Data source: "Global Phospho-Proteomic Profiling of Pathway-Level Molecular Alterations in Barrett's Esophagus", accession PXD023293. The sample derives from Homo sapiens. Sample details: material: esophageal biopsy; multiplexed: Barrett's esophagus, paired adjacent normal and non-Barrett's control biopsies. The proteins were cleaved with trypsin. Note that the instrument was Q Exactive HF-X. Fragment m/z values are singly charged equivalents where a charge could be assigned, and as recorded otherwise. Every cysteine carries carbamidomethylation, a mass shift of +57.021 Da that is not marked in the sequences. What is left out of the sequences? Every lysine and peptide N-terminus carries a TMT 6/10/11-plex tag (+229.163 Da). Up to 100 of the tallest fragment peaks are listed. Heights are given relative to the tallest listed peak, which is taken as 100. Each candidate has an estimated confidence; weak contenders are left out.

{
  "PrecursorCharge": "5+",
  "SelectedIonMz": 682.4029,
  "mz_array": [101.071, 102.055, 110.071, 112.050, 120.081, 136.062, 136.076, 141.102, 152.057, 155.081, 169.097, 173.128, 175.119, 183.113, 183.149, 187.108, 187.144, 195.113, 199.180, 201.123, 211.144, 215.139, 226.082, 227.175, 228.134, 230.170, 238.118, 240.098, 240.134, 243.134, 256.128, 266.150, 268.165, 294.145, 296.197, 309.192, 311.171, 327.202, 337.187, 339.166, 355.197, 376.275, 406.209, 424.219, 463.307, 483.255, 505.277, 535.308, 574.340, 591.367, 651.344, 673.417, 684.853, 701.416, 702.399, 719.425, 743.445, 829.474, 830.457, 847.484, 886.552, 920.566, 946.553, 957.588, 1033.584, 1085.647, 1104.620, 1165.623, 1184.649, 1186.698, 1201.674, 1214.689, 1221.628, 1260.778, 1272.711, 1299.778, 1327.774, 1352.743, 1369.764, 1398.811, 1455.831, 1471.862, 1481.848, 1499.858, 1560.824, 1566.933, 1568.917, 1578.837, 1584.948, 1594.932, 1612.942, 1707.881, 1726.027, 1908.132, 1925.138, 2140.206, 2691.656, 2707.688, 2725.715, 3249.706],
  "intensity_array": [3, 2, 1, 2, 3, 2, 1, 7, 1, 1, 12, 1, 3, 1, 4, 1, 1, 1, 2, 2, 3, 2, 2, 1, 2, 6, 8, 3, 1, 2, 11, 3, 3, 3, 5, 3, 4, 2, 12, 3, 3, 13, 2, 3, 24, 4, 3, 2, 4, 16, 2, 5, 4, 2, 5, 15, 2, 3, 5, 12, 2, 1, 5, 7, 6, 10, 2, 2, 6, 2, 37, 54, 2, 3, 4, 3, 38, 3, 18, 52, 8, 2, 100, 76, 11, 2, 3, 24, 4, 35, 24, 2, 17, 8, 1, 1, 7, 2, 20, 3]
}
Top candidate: NKNAAQELATLLLSLPAPASVQQQSK
P(correct): 0.99
PTMs: only the fixed ones
Share of listed intensity explained: 82%
Backbone bonds with an ion: 20 of 25
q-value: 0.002
Protein's organism: Homo sapiens
Peak labels: 101.071 immonium Q, 102.055 immonium E, 141.102 int(PA-CO), 169.097 int(PA), 173.128 int(LS-CO), 183.113 int(LS-H2O), 183.149 int(LP-CO), 187.108 int(SV), 187.144 int(TL-CO), 199.180 int(LL-CO), 201.123 int(LS), 211.144 int(LP), 215.139 int(TL), 227.175 int(LL), 228.134 int(VQ), 230.170 tag ion, 238.118 int(PAS-H2O), 240.134 int(APA), 243.134 int(EL), 256.128 int(PAS), 266.150 int(PAP), 337.187 int(PAPA), 355.197 int(PASV), 376.275 y1, 424.219 int(PAPAS), 463.307 y2, 483.255 int(PASVQ), 574.340 y3-NH3, 591.367 y3, 701.416 y4-H2O, 702.399 y4-NH3, 719.425 y4, 829.474 y5-H2O, 830.457 y5-NH3, 847.484 y5, 886.552 b4, 946.553 y6, 957.588 b5, 1033.584 y7, 1085.647 b6, 1104.620 y8, 1184.649 y9-NH3, 1186.698 a7, 1201.674 y9, 1214.689 b7, 1272.711 y10, 1299.778 a8, 1327.774 b8, 1352.743 y11-NH3, 1369.764 y11, 1398.811 b9, 1471.862 a10, 1481.848 b10-H2O, 1499.858 b10, 1584.948 a11, 1594.932 b11-H2O, 1612.942 b11, 1726.027 b12, 1908.132 b14-H2O